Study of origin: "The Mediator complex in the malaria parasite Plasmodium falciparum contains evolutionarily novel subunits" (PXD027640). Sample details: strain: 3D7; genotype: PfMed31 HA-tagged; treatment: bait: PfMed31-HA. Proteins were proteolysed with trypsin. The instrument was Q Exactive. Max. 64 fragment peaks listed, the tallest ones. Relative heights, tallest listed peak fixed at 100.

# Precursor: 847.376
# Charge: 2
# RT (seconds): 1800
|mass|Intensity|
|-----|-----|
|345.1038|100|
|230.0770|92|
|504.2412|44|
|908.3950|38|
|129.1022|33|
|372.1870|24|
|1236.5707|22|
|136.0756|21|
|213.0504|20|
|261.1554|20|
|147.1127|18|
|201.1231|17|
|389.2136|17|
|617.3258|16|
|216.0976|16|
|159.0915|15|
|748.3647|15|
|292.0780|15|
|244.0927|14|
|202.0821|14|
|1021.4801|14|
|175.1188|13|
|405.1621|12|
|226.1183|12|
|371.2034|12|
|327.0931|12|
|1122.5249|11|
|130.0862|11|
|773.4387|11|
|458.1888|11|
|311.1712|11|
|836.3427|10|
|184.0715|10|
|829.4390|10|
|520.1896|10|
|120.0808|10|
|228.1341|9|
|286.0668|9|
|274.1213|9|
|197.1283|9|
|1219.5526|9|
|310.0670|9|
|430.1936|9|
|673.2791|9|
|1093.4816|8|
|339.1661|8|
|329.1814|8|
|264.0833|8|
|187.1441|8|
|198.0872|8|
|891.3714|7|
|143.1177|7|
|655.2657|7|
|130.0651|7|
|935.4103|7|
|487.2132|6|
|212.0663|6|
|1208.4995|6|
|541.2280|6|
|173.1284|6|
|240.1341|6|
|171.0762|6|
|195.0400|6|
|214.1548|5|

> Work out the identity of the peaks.
| m/z | ion |
|---|---|
| 129.1022 | y1-H2O |
| 130.0862 | y1-NH3 |
| 147.1127 | y1 |
| 198.0872 | int NT-H2O |
| 202.0821 | a2 |
| 212.0663 | b2-H2O |
| 213.0504 | b2-NH3 |
| 216.0976 | int NT |
| 228.1341 | int IN |
| 230.0770 | b2 |
| 244.0927 | int DQ |
| 261.1554 | y2 |
| 264.0833 | int C[Carbamidomethyl]M-CO |
| 274.1213 | int IC[Carbamidomethyl] |
| 292.0780 | int C[Carbamidomethyl]M |
| 311.1712 | int INT-H2O |
| 327.0931 | b3-H2O |
| 329.1814 | int INT |
| 345.1038 | b3 |
| 371.2034 | y3-H2O |
| 372.1870 | y3-NH3 |
| 389.2136 | y3 |
| 405.1621 | int IC[Carbamidomethyl]M |
| 430.1936 | a4 |
| 458.1888 | b4 |
| 487.2132 | y4-NH3 |
| 504.2412 | y4 |
| 520.1896 | int C[Carbamidomethyl]MID |
| 617.3258 | y5 |
| 655.2657 | b6-H2O |
| 673.2791 | b6 |
| 748.3647 | y6 |
| 891.3714 | y7-NH3 |
| 908.3950 | y7 |
| 1021.4801 | y8 |
| 1122.5249 | y9 |
| 1219.5526 | y10-NH3 |
| 1236.5707 | y10 |

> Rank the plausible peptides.
1) NDDINTIC[Carbamidomethyl]MIDQNK (near certain)

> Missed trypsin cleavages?
The peptide contains none.

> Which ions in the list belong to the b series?
b2, b3, b4 and b6.

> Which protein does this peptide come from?
Mediator of RNA polymerase II transcription subunit 14 (cg2, O15792), residues 1362 to 1375.

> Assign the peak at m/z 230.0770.
The peak at m/z 230.0770 comes from b2, that is, the first 2 residues (ND), charge 1+.